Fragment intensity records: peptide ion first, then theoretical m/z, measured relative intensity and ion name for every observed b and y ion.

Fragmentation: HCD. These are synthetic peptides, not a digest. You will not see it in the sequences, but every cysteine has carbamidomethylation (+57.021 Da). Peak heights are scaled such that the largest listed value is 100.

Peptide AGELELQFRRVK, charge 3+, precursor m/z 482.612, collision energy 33
(129.066,17%) <b2>
(147.113,15%) <y1>
(246.181,3%) <y2>
(258.108,11%) <b3>
(371.193,2%) <b4>
(402.282,2%) <y3>
(417.259,4%) <y6^2>
(473.801,31%) <y7^2>
(538.322,51%) <y8^2>
(594.864,76%) <y9^2>
(650.362,9%) <b11^2>
(659.385,40%) <y10^2>
(687.896,100%) <y11^2>

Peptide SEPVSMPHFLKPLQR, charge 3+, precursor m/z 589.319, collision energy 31
(175.119,4%) <y1>
(217.082,27%) <b2>
(257.161,1%) <y4^2>
(314.135,1%) <b3>
(416.262,1%) <y3>
(451.285,4%) <y7^2>
(513.314,29%) <y4>
(519.814,6%) <y8^2>
(568.340,59%) <y9^2>
(633.861,7%) <y10^2>
(641.409,11%) <y5>
(677.377,100%) <y11^2>
(726.911,41%) <y12^2>
(732.389,1%) <b13^2>
(754.493,15%) <y6>
(775.437,83%) <y13^2>
(901.562,12%) <y7>
(1135.673,14%) <y9>

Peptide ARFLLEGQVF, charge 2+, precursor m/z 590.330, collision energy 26
(166.086,29%) <y1>
(228.146,2%) <b2>
(265.155,27%) <y2>
(301.195,1%) <b5^2>
(365.716,3%) <b6^2>
(375.214,1%) <b3>
(393.213,1%) <y3>
(394.227,6%) <b7^2>
(450.235,2%) <y4>
(458.256,28%) <b8^2>
(488.298,8%) <b4>
(507.790,17%) <b9^2>
(579.277,1%) <y5>
(601.382,20%) <b5>
(692.361,2%) <y6>
(730.425,28%) <b6>
(787.446,8%) <b7>
(915.505,100%) <b8>
(952.514,1%) <y8>
(1014.573,26%) <b9>

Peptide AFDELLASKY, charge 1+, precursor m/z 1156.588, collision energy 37
(182.081,2%) <y1>
(219.113,36%) <b2>
(310.176,20%) <y2>
(334.140,100%) <b3>
(397.208,10%) <y3>
(463.182,58%) <b4>
(468.245,8%) <y4>
(576.266,16%) <b5>
(581.329,4%) <y5>
(689.350,3%) <b6>
(694.413,1%) <y6>
(760.388,1%) <b7>
(823.456,1%) <y7>
(847.420,1%) <b8>

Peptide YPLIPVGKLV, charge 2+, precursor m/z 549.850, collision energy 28
(118.086,2%) <y1>
(231.170,8%) <y2>
(261.123,17%) <b2>
(306.708,5%) <y6^2>
(359.265,2%) <y3>
(363.250,1%) <y7^2>
(374.207,41%) <b3>
(416.287,7%) <y4>
(434.768,2%) <b8^2>
(468.318,19%) <y9^2>
(487.292,32%) <b4>
(491.310,9%) <b9^2>
(515.355,2%) <y5>
(584.344,1%) <b5>
(612.408,100%) <y6>
(683.413,3%) <b6>
(725.492,13%) <y7>
(740.434,2%) <b7>
(838.576,9%) <y8>
(868.529,7%) <b8>
(935.629,3%) <y9>
(981.613,2%) <b9>

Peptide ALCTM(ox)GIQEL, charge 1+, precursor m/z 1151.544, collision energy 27
(345.159,14%) <b3>
(389.203,13%) <y3>
(446.207,23%) <b4>
(593.242,29%) <b5>
(650.264,80%) <b6>
(706.344,33%) <y6>
(763.348,100%) <b7>
(807.392,14%) <y7>
(891.406,40%) <b8>
(967.422,12%) <y8>
(1020.449,54%) <b9>

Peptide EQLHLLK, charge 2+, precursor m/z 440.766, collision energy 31
(147.113,100%) <y1>
(255.674,10%) <y4^2>
(258.108,27%) <b2>
(260.197,59%) <y2>
(312.216,15%) <y5^2>
(371.193,2%) <b3>
(373.281,65%) <y3>
(376.245,3%) <y6^2>
(508.251,22%) <b4>
(510.340,71%) <y4>
(621.336,22%) <b5>
(623.424,59%) <y5>
(734.420,19%) <b6>
(751.482,6%) <y6>

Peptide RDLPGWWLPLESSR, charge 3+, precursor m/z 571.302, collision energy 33
(175.119,2%) <y1>
(241.640,1%) <b4^2>
(262.151,1%) <y2>
(270.150,1%) <b5^2>
(272.135,1%) <b2>
(344.685,25%) <y6^2>
(349.183,7%) <y3>
(363.190,2%) <b6^2>
(385.219,4%) <b3>
(401.227,2%) <y7^2>
(456.230,2%) <b7^2>
(478.226,12%) <y4>
(482.272,1%) <b4>
(512.772,1%) <b8^2>
(539.294,10%) <b5>
(591.310,11%) <y5>
(688.362,100%) <y6>
(725.373,36%) <b6>
(801.446,9%) <y7>
(911.452,30%) <b7>
(987.526,3%) <y8>
(1024.536,8%) <b8>

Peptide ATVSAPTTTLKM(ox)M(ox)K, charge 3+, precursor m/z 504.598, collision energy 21
(147.113,1%) <y1>
(173.092,18%) <b2>
(272.160,1%) <b3>
(359.193,3%) <b4>
(430.230,1%) <b5>
(441.184,1%) <y3>
(527.282,2%) <b6>
(541.783,25%) <y9^2>
(569.279,1%) <y4>
(577.301,19%) <y10^2>
(609.824,1%) <b12^2>
(620.817,100%) <y11^2>
(670.352,100%) <y12^2>
(682.363,1%) <y5>
(720.875,4%) <y13^2>
(783.410,1%) <y6>
(1082.558,1%) <y9>

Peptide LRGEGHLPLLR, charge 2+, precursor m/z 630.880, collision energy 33
(175.119,100%) <y1>
(270.192,8%) <b2>
(325.672,8%) <b6^2>
(382.214,13%) <b7^2>
(430.741,7%) <b8^2>
(456.257,17%) <b4>
(487.283,14%) <b9^2>
(496.288,11%) <y9^2>
(498.340,20%) <y4>
(611.424,5%) <y5>
(650.337,9%) <b6>
(763.421,26%) <b7>
(805.504,15%) <y7>
(934.547,6%) <y8>
(991.568,30%) <y9>
(1086.642,20%) <b10>

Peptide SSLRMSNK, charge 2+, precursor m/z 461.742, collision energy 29
(147.113,85%) <y1>
(175.071,26%) <b2>
(261.156,17%) <y2>
(288.152,2%) <b5^2>
(288.155,2%) <b3>
(348.188,9%) <y3>
(374.710,10%) <y6^2>
(418.226,25%) <y7^2>
(444.257,24%) <b4>
(479.228,10%) <y4>
(575.297,24%) <b5>
(635.329,24%) <y5>
(662.329,50%) <b6>
(748.413,35%) <y6>
(776.372,100%) <b7>
(835.445,10%) <y7>